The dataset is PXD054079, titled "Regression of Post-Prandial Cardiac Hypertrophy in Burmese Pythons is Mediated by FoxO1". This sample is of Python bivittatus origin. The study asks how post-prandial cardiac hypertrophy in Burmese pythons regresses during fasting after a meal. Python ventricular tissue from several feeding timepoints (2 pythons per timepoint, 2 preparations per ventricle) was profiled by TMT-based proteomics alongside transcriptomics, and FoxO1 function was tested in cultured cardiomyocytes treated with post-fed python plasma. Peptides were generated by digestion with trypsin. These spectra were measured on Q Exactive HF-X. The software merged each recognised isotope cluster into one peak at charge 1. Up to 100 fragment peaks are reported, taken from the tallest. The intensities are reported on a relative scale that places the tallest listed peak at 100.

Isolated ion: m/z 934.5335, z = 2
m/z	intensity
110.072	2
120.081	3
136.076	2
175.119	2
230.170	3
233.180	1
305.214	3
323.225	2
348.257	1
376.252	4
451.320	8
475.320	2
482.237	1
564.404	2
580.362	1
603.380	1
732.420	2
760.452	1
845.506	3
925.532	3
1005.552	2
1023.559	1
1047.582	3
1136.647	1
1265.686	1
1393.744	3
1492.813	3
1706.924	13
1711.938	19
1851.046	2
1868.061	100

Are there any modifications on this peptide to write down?
Yes, the peptide is modified: a TMTpro tag on the N-terminus and oxidation on W6.

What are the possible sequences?
(tmtpro)-AVQELW(ox)ILLYGSR (90%)

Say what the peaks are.
1868.061 prec | 376.252 b_1 | 1393.744 y_11 | 925.532 prec-H2O++ | 1492.813 y_12 | 845.506 b_5 | 305.214 intact tag | 1047.582 b_6 | 136.076 imm. Y | 1005.552 y_8-H2O | 175.119 y_1 | 475.320 b_2 | 732.420 b_4 | 1023.559 y_8 | 603.380 b_3 | 1136.647 y_9 | 1265.686 y_10 | 482.237 y_4 | 348.257 a_1

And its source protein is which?
Enoyl-CoA delta isomerase 1, mitochondrial (ECI1, A0A9F2R561), residues 42 to 54.

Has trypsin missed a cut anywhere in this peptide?
No, none.